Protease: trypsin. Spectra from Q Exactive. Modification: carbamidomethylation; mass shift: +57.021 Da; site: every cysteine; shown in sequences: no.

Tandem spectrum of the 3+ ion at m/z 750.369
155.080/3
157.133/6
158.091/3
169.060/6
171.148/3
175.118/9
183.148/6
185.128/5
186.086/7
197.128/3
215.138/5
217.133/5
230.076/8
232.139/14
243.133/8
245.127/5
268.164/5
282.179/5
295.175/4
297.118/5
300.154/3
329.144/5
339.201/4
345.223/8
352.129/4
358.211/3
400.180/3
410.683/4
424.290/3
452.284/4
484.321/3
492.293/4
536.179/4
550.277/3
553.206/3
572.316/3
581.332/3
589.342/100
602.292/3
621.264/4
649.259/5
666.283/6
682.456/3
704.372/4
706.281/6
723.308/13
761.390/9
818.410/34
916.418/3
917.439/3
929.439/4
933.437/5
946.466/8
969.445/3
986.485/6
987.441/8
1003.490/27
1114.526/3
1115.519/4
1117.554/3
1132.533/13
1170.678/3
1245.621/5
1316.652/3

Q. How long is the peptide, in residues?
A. Its length is 22 residues.

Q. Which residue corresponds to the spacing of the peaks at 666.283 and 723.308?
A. Delta = 57.025; match: glycine (G) (residue mass 57.021).

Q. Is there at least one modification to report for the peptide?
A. Yes, modified as follows: oxidation on M3.

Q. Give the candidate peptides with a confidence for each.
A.
1) FGM[+15.9949]SNIGPLALEGQGGDPFLGR - 99%

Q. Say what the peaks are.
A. 175.12 (y1), 232.14 (y2), 345.22 (y3), 492.29 (y4), 589.34 (y5), 295.18 (y5^2), 704.37 (y6), 761.39 (y7), 818.41 (y8), 946.47 (y9), 1003.49 (y10), 1132.53 (y11), 1245.62 (y12), 1316.65 (y13), 352.13 (b3), 553.21 (b5), 666.28 (b6), 723.31 (b7), 933.44 (b9), 1117.55 (b11), 158.09 (y1-NH3), 572.32 (y5-NH3), 929.44 (y9-NH3), 1114.53 (y11-H2O), 536.18 (b5-NH3), 602.29 (b6-CH4SO), 649.26 (b6-NH3), 706.28 (b7-NH3), 916.42 (b9-NH3), 155.08 (int(GP)), 157.13 (int(LA-CO)), 185.13 (int(LA)), 186.09 (int(GQ)), 215.14 (int(LE-CO)), 217.13 (int(PF-CO)), 230.08 (int(GGD)), 243.13 (int(LE)), 245.13 (int(PF)), 268.16 (int(IGP)), 282.18 (int(PLA)), 300.15 (int(LEG)), 339.20 (int(GPLA)), 358.21 (int(PFL))

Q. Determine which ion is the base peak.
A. That's y5 at m/z 589.342, in other words the last 5 residues (PFLGR), charge 1+.